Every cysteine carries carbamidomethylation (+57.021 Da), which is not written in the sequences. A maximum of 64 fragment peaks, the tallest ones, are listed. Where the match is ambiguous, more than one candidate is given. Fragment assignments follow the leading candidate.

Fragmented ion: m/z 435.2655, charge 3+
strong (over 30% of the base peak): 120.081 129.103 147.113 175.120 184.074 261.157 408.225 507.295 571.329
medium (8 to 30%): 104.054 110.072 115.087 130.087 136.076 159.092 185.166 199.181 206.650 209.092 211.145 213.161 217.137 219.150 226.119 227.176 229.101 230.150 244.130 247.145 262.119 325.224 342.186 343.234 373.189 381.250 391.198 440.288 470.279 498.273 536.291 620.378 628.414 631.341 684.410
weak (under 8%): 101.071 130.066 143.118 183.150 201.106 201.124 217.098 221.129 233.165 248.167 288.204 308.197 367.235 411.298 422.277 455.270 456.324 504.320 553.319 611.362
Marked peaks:
- 104.054: imm M
- 120.081: imm F
- 129.103: y1-H2O
- 130.087: y1-NH3
- 147.113: y1
- 183.150: LP-CO internal
- 185.166: LV-CO internal
- 199.181: IL-CO internal
- 201.106: PM-CO internal
- 211.145: LP internal
- 213.161: LV internal
- 219.150: VF-CO internal
- 227.176: IL internal
- 229.101: PM internal
- 230.150: b2
- 244.130: y2-NH3
- 247.145: VF internal
- 261.157: y2
- 262.119: FN internal
- 325.224: b3-H2O
- 342.186: LPM internal
- 343.234: b3
- 367.235: y6++
- 391.198: y3-NH3
- 408.225: y3
- 422.277: b4-H2O
- 440.288: b4
- 455.270: LPMI internal
- 470.279: KLPM internal
- 507.295: y4
- 553.319: b5-H2O
- 571.329: b5
- 620.378: y5
- 684.410: b6
Candidate: TKLPMILVFNK
How sure: very strong
Chemical formula: C62H106N14O14S; Monoisotopic mass: 1302.7734 Da; Backbone bonds with an ion: 9 of 10; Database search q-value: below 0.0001; Protein match: GPN-loop GTPase (NCU04507, Q7RY56); Position in protein: 185-195; Protein's organism: Neurospora crassa

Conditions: Sample species: Neurospora crassa. Peptides were generated by digestion with trypsin. The experiment used Q Exactive as its mass spectrometer.